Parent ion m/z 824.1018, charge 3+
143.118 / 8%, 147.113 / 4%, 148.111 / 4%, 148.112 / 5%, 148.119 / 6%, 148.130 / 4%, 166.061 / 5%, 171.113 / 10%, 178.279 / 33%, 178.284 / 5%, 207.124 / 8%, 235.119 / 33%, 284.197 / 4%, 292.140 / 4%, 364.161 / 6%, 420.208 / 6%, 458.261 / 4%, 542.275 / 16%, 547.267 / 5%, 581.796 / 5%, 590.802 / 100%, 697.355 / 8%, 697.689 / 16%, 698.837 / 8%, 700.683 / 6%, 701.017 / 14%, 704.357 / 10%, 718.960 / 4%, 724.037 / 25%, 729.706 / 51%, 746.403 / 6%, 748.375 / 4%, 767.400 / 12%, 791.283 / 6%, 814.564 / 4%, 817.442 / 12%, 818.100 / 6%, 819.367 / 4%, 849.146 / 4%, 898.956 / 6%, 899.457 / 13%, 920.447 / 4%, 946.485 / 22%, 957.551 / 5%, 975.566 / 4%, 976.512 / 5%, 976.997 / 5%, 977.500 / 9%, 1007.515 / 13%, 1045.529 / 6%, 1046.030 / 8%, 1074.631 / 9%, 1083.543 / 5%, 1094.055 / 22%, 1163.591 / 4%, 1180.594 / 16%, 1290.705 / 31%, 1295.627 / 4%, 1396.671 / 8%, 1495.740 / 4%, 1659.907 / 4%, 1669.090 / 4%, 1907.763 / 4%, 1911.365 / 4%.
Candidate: AVLPHGVTTVVTDPHEIANVSGEK
Confidence in the match: 0.99
Bond coverage: 16 of 23
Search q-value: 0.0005
From protein: Adenine deaminase (adeC, P39761)
Taxon: Bacillus subtilis
Stretches of unproven order: A1-V2, G6-V7, T8-V10, A18-N19, S21-E23
Annotation:
147.113 → y1
420.208 → y4
704.357 → y7
817.442 → y8
946.485 → y9
1083.543 → y10
542.275 → y10 2+
1180.594 → y11
590.802 → y11 2+
1295.627 → y12
1396.671 → y13
698.837 → y13 2+
1495.740 → y14
748.375 → y14 2+
898.956 → y17 2+
976.997 → y19 2+
1045.529 → y20 2+
1094.055 → y21 2+
729.706 → y21 3+
767.400 → y22 3+
171.113 → b2
284.197 → b3
975.566 → b10
1074.631 → b11
1290.705 → b13
976.512 → b19 2+
581.796 → y11-H2O 2+
957.551 → b10-H2O
143.118 → a2
818.100 → precursor-H2O 3+
207.124 → internal PH-CO
235.119 → internal PH
292.140 → internal PHG
364.161 → internal PHE
977.500 → y19 2+ iso1
1046.030 → y20 2+ iso1

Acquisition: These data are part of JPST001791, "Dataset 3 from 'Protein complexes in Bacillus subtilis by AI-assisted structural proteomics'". The specimen is from Bacillus subtilis subsp. subtilis str. 168. Conditions of this sample: strain: 168; material: cells, soluble proteome; treatment: in-cell crosslinking with DSSO; extract: crosslinked peptides enriched by cation exchange and size exclusion chromatography. Proteolysis: trypsin. What were the spectra measured on? Orbitrap Fusion Lumos.